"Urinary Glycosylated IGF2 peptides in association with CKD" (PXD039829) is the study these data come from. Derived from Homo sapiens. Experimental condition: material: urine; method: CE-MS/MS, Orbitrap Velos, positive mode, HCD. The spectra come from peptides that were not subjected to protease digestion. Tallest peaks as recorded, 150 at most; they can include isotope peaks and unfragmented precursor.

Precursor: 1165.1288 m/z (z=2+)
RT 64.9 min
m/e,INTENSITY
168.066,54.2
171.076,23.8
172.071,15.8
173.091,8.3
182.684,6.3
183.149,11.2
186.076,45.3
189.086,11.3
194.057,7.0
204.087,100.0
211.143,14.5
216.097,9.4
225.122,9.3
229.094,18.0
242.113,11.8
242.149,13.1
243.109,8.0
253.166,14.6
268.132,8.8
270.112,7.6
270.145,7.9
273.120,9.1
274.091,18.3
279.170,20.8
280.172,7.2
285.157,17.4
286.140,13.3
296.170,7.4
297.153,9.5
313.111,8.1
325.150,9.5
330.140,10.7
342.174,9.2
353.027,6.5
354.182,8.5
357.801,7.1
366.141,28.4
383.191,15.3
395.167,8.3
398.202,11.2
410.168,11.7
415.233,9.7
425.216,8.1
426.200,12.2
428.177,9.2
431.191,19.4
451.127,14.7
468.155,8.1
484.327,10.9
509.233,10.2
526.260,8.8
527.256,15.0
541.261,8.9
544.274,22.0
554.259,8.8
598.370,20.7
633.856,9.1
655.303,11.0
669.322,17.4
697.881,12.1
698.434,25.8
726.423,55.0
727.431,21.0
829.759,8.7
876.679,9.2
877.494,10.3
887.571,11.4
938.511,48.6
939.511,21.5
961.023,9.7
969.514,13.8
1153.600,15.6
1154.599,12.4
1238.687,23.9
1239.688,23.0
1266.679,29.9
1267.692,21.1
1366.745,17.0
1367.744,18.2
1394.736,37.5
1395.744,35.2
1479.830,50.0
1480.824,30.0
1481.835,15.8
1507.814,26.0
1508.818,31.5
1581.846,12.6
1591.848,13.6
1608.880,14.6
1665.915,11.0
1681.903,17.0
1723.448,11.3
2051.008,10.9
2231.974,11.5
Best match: LRTLNQPDSQLQLTTGNGLFL (secure, 99%)
Modifications: none; Molecular formula: C102H169N29O33; Calculated monoisotopic mass: 2328.2438 Da; Bond coverage: 11 of 20; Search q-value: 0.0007; From protein: Alpha-1-antitrypsin (SERPINA1, P01009); Stretches of unproven order: L1-L4, P7-D8, S9-Q10, T15-G18, F20-L21
Annotation: 279.170 y2, 484.327 b4, 598.370 b5, 726.423 b6, 938.511 b8, 1153.600 b10, 1266.679 b11, 633.856 b11²⁺, 1394.736 b12, 697.881 b12²⁺, 1507.814 b13, 1608.880 b14, 969.514 b18²⁺, 253.166 b2-NH3, 1591.848 b14-NH3, 698.434 a6, 1238.687 a11, 1366.745 a12, 1479.830 a13, 229.094 internal GNG, 273.120 internal TGN, 285.157 internal NGL, 330.140 internal TGNG, 428.177 internal QPDS, 541.261 internal PDSQL, 669.322 internal PDSQLQ, 280.172 y2 13C, 727.431 b6 13C, 939.511 b8 13C, 1154.599 b10 13C, 1239.688 a11 13C, 1267.692 b11 13C, 1367.744 a12 13C, 1395.744 b12 13C, 1480.824 a13 13C, 1481.835 a13 13C2, 1508.818 b13 13C